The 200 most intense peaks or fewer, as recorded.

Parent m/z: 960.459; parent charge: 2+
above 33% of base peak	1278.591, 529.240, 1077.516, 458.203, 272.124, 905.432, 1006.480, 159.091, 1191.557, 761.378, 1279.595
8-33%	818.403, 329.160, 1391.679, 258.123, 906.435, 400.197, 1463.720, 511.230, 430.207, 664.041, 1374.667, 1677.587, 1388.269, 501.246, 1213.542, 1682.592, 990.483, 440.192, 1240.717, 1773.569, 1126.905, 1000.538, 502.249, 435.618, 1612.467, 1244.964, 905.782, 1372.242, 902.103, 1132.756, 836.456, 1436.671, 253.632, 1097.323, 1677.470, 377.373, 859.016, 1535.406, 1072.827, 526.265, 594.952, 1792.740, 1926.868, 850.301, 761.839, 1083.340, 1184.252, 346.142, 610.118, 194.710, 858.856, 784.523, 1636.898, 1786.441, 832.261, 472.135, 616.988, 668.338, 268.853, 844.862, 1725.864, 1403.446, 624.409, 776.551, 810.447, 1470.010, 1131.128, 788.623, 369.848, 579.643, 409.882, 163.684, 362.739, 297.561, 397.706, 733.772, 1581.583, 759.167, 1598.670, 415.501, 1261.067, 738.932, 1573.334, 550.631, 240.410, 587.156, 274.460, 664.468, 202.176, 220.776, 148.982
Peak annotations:
ion	m/z
y7	761.378
y8	818.403
y9	905.432
y10	1006.480
y11	1077.516
y12	1191.557
y13	1278.591
y14	1391.679
b3	272.124
b4	458.203
b5	529.240
b4-H2O	440.192
b5-H2O	511.230
a4	430.207
a5	501.246
int. AAW	329.160
int. AAWA	400.197
Imm-W	159.091
y9+i	906.435
y13+i	1279.595
Best candidate: EAAWAISNATSGGSNDQIK [99%]
Mods: none
Calculated mass: 1918.9021 Da
Bond coverage: 10 of 18
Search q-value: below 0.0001
Source protein: Importin subunit alpha (CHLRE_04g215850v5, A8J9Q1)
Protein's organism: Chlamydomonas reinhardtii
Precursor neutral mass: 1918.903 Da
Order taken from the database: E1-A3, G13-K19

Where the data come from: Species of origin: Chlamydomonas reinhardtii. The sample: material: soluble secretome of mating gametes; extract: SDS-PAGE gel slice, tryptic digest. The digesting enzyme was trypsin. Data were collected on Orbitrap Fusion.